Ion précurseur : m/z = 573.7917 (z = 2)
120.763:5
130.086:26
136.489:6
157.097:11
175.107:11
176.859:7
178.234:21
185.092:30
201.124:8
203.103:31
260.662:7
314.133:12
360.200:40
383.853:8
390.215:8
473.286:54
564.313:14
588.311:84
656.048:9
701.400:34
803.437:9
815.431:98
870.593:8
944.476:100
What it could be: {"TTENLDIGQR": "very high"}
Elemental formula: C46H79N15O19
Monoisotopic mass: 1145.5677 Da
Error: +1.0 ppm
Explained intensity: 77%
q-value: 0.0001
Protein: Uncharacterized protein LOC113505025 (LOC113505025, A0A7E5WRU3)
Residues: 153-162
Species: Trichoplusia ni
Measured neutral mass: 1145.569 Da
Fragment annotation: 360.200 [y3], 473.286 [y4], 588.311 [y5], 701.400 [y6], 815.431 [y7], 944.476 [y8], 203.103 [b2], 185.092 [b2-H2O], 314.133 [b3-H2O], 175.107 [a2]

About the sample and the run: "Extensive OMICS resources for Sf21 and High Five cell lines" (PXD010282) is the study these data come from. The study covers Spodoptera frugiperda and Trichoplusia ni. Recorded for this sample: strain: High Five; material: cells; extract: tryptic peptides, high pH reversed-phase prefractionated; method: MaxQuant Andromeda peak list, HCD FTMS. enzyme=trypsin. These are deconvoluted peaks, so an ion of higher charge, the precursor included, can appear at its 1+ m/z.